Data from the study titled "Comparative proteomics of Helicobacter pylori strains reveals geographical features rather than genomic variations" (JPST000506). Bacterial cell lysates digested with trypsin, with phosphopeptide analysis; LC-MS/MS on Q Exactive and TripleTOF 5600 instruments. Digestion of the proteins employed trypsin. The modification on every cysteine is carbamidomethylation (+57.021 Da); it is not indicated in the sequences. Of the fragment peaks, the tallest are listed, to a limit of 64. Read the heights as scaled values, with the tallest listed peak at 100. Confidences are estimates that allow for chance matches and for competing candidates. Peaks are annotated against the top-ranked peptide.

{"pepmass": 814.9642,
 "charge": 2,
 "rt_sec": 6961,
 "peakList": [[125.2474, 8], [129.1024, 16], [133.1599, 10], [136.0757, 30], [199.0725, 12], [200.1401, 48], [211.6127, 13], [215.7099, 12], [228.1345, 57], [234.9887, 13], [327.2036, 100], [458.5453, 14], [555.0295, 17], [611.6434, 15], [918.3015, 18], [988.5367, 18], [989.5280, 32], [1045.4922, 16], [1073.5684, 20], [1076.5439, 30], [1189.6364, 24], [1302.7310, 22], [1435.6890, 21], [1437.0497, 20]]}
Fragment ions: 989.5280 y11, 1189.6364 y13 +LS, 1302.7310 y14 +I, 228.1345 b2 +NL, 327.2036 b3 +V, 129.1024 y1-H2O, 200.1401 a2
Candidates, best first:
1. NLVILSGAGISAESGIK | probable
PTMs: none | Monoisotopic mass: 1627.9145 Da | Share of listed intensity explained: 51% | Bonds covered: 4 of 16 | Source protein: NAD-dependent protein deacylase (cobB, O25849) | Position in protein: 3-19 | Protein's organism: Helicobacter pylori | Neutral mass: 1627.914 Da | Residues whose order the peaks leave open: N1-L2, L5-S6, G7-K17